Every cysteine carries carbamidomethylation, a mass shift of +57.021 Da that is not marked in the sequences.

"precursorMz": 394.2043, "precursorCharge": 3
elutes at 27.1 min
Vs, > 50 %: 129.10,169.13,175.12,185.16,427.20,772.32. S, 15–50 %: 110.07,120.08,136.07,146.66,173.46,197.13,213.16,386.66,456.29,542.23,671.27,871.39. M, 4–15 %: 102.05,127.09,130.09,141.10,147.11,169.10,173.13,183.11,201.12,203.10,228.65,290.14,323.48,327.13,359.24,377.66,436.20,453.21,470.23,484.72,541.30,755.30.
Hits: {"LVPVTEDHDR": "99%"}
Modified residues: none
Chemical formula: C50H81N15O18
Theoretical neutral mass: 1179.5884 Da
Backbone bonds with an ion: 8 of 9
Protein: Flavin reductase (NADPH) (ROHU_004360, A0A498MNG1)
Position in protein: 91-100
Order not fixed by the main ion series: L1-V2
Fragment matches: 102.05 [imm. E], 110.07 [imm. H], 169.13 [internal-VP-CO], 173.13 [internal-VT-CO], 175.12 [y1], 183.11 [internal-VT-H2O], 185.16 [a2], 197.13 [internal-VP], 201.12 [internal-VT], 213.16 [b2], 290.14 [y2], 323.48 [y8^3], 327.13 [y5-H2O^2], 377.66 [y6-H2O^2], 386.66 [y6^2], 427.20 [y3], 436.20 [y7^2], 484.72 [y8^2], 542.23 [y4], 671.27 [y5], 755.30 [y6-NH3], 772.32 [y6], 871.39 [y7]

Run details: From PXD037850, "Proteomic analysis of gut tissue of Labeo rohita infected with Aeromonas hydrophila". The biological source of the sample is Labeo rohita. Sample conditions: material: intestine tissue; treatment: vehicle (PBS injection); time: 48 hours post infection. Peptides were produced with trypsin as the protease. Recorded with HCD fragmentation (instrument: Orbitrap Fusion).